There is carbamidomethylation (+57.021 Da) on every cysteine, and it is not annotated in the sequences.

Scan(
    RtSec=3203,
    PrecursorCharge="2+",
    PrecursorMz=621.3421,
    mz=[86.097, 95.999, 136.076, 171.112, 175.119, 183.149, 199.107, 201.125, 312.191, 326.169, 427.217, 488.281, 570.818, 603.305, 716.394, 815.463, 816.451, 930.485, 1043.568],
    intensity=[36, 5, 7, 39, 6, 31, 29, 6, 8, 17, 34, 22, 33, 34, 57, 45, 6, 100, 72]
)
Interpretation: TPLDVLDELAR (firm)
PTMs: none | Molecular formula: C54H92N14O19 | Monoisotopic mass: 1240.6663 Da | Mass error: +2.7 ppm | Intensity explained: 91% | Source protein: Phosphomannomutase (RAM_04620, A0A9R0U6B0) | Precursor neutral mass: 1240.670 Da
Fragment assignments: 86.097 immonium L/I | 171.112 a2 | 175.119 y1 | 199.107 b2 | 312.191 b3 | 326.169 int(PLD) | 427.217 b4 | 488.281 y4 | 570.818 y10 2+ | 603.305 y5 | 716.394 y6 | 815.463 y7 | 930.485 y8 | 1043.568 y9

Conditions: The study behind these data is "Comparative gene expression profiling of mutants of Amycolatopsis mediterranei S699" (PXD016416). The sample derives from Amycolatopsis mediterranei S699. Conditions of this sample: material: cells. Proteolysis: trypsin. Instrument used: Q Exactive.